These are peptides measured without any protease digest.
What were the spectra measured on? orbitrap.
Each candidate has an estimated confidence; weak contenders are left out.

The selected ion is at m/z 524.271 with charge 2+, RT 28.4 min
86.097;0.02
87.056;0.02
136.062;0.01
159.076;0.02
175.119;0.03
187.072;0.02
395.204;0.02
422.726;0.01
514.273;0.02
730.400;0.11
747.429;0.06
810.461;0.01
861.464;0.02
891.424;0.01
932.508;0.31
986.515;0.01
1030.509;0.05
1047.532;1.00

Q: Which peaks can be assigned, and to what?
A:
- 87.056: immonium N
- 159.076: a2
- 175.119: y1
- 187.072: b2
- 395.204: y3
- 422.726: y7-NH3²⁺
- 730.400: y6-NH3
- 747.429: y6
- 861.464: y7
- 932.508: y8
- 1047.532: precursor

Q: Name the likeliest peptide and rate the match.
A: DANPVRYGR
Probability correct: 0.99

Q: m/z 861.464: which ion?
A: The ion observed at m/z 861.464 is y7. It represents the last 7 residues (NPVRYGR), charge 1+.

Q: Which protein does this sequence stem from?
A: Midasin (MDN1, Q9NU22), residues 132 to 140.

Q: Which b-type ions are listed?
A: b2.